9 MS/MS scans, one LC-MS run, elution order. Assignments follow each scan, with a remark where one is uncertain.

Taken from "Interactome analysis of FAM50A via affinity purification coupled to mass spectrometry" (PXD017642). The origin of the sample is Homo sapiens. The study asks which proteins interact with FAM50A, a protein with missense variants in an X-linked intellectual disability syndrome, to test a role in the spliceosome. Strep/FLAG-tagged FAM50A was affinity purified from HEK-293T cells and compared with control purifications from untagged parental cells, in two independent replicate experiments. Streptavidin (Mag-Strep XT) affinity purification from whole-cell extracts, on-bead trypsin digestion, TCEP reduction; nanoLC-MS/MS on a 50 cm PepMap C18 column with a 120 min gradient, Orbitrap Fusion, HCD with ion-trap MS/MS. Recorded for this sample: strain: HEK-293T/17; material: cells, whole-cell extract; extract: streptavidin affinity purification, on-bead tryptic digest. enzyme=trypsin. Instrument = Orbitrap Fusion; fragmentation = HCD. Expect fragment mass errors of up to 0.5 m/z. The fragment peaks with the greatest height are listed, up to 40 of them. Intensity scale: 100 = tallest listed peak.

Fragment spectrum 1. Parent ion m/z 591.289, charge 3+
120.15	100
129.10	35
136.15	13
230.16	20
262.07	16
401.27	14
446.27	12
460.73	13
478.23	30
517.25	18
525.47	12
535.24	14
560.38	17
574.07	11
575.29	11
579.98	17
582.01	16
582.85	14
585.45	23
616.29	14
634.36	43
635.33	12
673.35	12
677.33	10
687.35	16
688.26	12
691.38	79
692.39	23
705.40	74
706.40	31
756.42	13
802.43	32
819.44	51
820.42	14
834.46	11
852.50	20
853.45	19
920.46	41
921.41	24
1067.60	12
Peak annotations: 262.07 is y2, 478.23 is y4, 691.38 is y6, 819.44 is y7, 920.46 is y8, 460.73 is y8^2, 1067.60 is y9, 230.16 is b2, 535.24 is b5, 634.36 is b6, 705.40 is b7, 852.50 is b8, 129.10 is y1-H2O, 673.35 is y6-H2O, 802.43 is y7-NH3, 525.47 is y9-H2O^2, 517.25 is b5-H2O, 616.29 is b6-H2O, 687.35 is b7-H2O, 834.46 is b8-H2O, 582.01 is b11-H2O^2, 585.45 is precursor-H2O^3, 120.15 is imm. F, 635.33 is b6 13C, 692.39 is y6 13C, 706.40 is b7 13C, 820.42 is y7 13C, 921.41 is y8 13C
Possible identities:
1. KTCTTVAFTQVNSEDK, probability 90%

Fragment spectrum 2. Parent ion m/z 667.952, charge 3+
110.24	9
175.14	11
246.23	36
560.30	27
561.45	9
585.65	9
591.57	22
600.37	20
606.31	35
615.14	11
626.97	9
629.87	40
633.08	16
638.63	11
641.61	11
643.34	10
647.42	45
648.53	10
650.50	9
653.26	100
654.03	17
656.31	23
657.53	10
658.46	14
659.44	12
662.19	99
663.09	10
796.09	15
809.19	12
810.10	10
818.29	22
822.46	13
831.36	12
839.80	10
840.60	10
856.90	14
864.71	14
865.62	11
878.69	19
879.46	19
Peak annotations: none
Possible identities: not identified

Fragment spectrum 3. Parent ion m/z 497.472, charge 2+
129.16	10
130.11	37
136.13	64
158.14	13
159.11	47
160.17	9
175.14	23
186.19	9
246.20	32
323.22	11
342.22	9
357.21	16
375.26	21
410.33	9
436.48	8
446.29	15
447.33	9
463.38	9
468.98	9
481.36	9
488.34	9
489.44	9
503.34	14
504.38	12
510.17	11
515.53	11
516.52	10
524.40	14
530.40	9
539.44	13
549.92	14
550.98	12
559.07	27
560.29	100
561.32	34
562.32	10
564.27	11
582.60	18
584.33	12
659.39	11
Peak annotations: none
Possible identities: no confident match

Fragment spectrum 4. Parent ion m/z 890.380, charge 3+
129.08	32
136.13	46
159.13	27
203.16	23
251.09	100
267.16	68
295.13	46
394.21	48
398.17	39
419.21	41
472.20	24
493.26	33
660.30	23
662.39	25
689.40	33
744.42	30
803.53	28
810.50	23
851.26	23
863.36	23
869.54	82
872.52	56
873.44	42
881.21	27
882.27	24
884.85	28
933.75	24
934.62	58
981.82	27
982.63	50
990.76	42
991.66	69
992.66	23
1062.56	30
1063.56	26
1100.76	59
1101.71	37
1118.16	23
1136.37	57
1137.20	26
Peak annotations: none
Possible identities: no peptide assigned

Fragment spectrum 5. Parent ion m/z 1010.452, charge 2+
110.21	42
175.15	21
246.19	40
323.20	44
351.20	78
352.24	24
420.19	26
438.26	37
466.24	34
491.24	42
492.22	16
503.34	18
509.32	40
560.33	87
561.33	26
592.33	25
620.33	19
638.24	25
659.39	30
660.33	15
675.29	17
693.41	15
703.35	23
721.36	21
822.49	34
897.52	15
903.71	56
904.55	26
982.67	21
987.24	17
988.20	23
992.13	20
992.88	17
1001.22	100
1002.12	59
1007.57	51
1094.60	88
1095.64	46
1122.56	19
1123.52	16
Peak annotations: none
Possible identities: unknown

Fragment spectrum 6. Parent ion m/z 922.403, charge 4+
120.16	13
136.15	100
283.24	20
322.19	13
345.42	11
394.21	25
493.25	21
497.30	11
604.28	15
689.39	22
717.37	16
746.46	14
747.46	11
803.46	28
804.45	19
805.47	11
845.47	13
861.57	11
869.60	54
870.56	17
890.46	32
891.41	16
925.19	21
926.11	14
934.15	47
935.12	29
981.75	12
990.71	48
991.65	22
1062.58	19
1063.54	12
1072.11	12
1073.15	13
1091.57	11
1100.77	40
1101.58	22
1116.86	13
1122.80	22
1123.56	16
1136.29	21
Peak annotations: 394.21 is y4, 493.25 is y5, 689.39 is y7, 345.42 is y7^2, 746.46 is y8, 803.46 is y9, 890.46 is y10, 1062.58 is y12, 869.60 is y19^2, 934.15 is y20^2, 990.71 is y21^2, 1072.11 is y22^2, 1100.77 is y23^2, 1136.29 is y24^2, 1122.80 is y34^3, 322.19 is b3, 604.28 is b6, 717.37 is b7, 1091.57 is y23-H2O^2, 120.16 is imm. F, 136.15 is imm. Y, 891.41 is y10 13C, 1063.54 is y12 13C
Possible identities:
1. SAYPGQITSNM[+15.9949]FCAGYLEGGKDSCQGDSGGPVVCSGK, probability 90%

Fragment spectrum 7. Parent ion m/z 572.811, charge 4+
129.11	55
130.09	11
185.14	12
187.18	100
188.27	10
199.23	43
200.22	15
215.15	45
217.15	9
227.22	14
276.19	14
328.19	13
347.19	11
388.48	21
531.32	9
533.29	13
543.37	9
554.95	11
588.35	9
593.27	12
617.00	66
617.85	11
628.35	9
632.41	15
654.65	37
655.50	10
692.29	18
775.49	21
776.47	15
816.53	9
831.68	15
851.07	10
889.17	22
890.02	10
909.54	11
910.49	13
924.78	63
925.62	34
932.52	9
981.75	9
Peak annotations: 276.19 is y2, 347.19 is y3, 531.32 is y5, 775.49 is y7, 388.48 is y7^2, 831.68 is y15^2, 554.95 is y15^3, 889.17 is y16^2, 593.27 is y16^3, 924.78 is y17^2, 617.00 is y17^3, 654.65 is y18^3, 692.29 is y19^3, 215.15 is b2, 328.19 is b3, 187.18 is a2
Possible identities:
1. DVIIADCGKIEVEKPFAIAKE, probability 90%

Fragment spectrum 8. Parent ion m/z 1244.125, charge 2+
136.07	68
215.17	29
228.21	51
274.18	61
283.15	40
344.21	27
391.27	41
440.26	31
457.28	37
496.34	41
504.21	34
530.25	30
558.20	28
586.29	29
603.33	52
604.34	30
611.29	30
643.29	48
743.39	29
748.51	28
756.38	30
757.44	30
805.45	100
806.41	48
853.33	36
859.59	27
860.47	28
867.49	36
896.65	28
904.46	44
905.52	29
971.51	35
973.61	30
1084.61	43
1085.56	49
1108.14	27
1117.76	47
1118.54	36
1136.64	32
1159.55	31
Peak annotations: none
Possible identities: no reliable match

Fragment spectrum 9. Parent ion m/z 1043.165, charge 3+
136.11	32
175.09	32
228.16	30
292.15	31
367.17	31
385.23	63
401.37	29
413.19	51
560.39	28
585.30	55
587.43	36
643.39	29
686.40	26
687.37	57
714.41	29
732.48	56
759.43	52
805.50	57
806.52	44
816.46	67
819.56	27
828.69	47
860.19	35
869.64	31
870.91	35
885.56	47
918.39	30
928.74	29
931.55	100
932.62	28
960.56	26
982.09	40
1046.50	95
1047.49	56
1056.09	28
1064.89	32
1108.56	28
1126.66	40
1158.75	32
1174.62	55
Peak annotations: none
Possible identities: no confident match